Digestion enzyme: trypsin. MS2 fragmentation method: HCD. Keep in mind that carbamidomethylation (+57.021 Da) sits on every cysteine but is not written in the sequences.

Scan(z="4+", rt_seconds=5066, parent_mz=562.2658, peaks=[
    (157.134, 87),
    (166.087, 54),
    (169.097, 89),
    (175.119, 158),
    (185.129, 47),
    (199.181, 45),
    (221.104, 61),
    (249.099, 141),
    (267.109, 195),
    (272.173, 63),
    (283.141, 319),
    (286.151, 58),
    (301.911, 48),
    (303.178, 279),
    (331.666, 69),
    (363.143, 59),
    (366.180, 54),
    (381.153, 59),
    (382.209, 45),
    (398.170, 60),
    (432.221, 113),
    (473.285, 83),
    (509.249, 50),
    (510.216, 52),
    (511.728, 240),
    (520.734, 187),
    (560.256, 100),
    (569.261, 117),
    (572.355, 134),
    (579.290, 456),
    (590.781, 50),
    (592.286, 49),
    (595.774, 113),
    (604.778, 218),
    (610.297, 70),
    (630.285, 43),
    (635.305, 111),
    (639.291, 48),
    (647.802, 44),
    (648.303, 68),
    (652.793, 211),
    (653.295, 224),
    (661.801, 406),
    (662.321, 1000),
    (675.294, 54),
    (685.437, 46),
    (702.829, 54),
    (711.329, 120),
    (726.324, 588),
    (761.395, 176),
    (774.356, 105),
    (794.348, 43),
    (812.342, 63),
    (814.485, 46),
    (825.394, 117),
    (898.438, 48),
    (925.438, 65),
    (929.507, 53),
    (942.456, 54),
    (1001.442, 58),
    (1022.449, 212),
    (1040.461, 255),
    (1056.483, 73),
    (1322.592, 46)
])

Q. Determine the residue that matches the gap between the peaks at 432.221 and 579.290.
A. The two peaks differ by 147.069; this matches phenylalanine (F), residue mass 147.068.

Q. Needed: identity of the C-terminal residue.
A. Arginine, i.e. R.

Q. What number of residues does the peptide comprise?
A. The peptide is 18 residues long.

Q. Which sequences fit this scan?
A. EHNFFHLDPANVVM[+15.9949]FEQR
Confidence: very strong, 99%

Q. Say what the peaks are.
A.
- 175.119: y1 +R
- 303.178: y2 +Q
- 432.221: y3 +E
- 579.290: y4 +F
- 726.324: y5 +M[+15.9949]
- 825.394: y6 +V
- 267.109: b2 +EH
- 381.153: b3 +N
- 675.294: b5 +FF
- 812.342: b6 +H
- 925.438: b7 +L
- 1040.461: b8 +D
- 520.734: b8^2+
- 569.261: b9^2+ +P
- 604.778: b10^2+ +A
- 1322.592: b11 +N
- 661.801: b11^2+
- 711.329: b12^2+ +V
- 286.151: y2-NH3
- 761.395: y6-CH4SO
- 249.099: b2-H2O
- 363.143: b3-H2O
- 510.216: b4-H2O
- 398.170: b6-NH3^2+
- 1022.449: b8-H2O
- 511.728: b8-H2O^2+
- 560.256: b9-H2O^2+
- 595.774: b10-H2O^2+
- 652.793: b11-H2O^2+
- 702.829: b12-NH3^2+
- 169.097: internal PA
- 283.141: internal PAN
- 366.180: internal HLD
- 382.209: internal PANV
- 653.295: b11-H2O^2+ iso1

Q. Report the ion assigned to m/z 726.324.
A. That peak, m/z 726.324, is y5: the last 5 residues (MFEQR), charge 1+.

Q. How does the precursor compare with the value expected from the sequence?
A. Against the calculated m/z of 562.2666, the error is -1.5 ppm.